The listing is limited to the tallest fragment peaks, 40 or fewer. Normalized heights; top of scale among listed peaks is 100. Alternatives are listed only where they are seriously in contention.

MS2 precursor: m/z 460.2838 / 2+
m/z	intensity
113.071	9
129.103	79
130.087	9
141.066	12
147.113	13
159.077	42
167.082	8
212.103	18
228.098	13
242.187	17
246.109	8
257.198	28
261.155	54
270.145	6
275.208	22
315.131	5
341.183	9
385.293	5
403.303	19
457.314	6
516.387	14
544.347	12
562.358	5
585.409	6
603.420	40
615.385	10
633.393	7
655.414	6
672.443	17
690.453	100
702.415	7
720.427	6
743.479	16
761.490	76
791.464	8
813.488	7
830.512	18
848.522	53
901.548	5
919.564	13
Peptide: ASASSLKKK
P(correct): 99%
Other possibilities: none
Mods: none; Elemental formula: C39H74N12O13; Theoretical neutral mass: 918.5498 Da; Protein match: Fascin (FSCN1, Q16658); Precursor neutral mass: 918.553 Da; Residues whose order the peaks leave open: none
Peak labels: 129.103 -> y1-H2O; 130.087 -> y1-NH3; 141.066 -> b2-H2O; 147.113 -> y1; 159.077 -> b2; 212.103 -> b3-H2O; 228.098 -> SAS-H2O internal; 242.187 -> LK internal; 246.109 -> SAS internal; 257.198 -> y2-H2O; 275.208 -> y2; 385.293 -> y3-H2O; 403.303 -> y3; 457.314 -> SLKK internal; 516.387 -> y4; 585.409 -> y5-H2O; 603.420 -> y5; 672.443 -> y6-H2O; 690.453 -> y6; 743.479 -> y7-H2O; 761.490 -> y7; 830.512 -> y8-H2O; 848.522 -> y8; 919.564 -> precursor

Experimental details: Source organism: Homo sapiens. Protease: none. What were the spectra measured on? Orbitrap Fusion.